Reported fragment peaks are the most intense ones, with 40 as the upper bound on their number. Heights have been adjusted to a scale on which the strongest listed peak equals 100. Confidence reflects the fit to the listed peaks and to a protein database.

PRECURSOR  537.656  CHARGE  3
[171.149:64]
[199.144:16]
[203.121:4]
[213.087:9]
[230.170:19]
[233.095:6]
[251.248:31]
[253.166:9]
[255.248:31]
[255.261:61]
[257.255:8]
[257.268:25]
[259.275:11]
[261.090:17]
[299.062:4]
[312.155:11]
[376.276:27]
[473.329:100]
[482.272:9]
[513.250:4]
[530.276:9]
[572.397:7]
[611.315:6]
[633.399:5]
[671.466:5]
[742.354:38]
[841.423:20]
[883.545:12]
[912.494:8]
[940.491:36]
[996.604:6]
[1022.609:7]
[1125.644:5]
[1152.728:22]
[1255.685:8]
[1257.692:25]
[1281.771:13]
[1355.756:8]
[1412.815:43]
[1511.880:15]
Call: VVMELRPDVVPK[TMT6plex], 0.99
Mods: a TMT 6/10/11-plex tag on K12
Chemical formula: C70[13C]4H128N17[15N]O19S
Monoisotopic mass: 1609.9428 Da
Share of listed intensity explained: 59%
Assignments:
y1 376.276
y2 473.329
y3 572.397
y4 671.466
y6 883.545
y8 1152.728
y9 1281.771
y10 1412.815
y11 1511.880
b2 199.144
b8 940.491
a2 171.149
a8 912.494
internal PD 213.087
internal ME-28 233.095
internal ME 261.090
internal PDV 312.155
internal LRPD 482.272
internal MELR 530.276
cleaved tag 230.170

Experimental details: Organism(s): Cyprinodon variegatus. Conditions of this sample: run type: fraction series; material: liver; sex: male; TMT mix: 5 ethinyl estradiol 100 ng/L pools and 5 solvent control (DMSO) pools; time: 7 days exposure. Peptides were produced with trypsin as the protease. MS/MS acquired on LTQ Orbitrap Elite.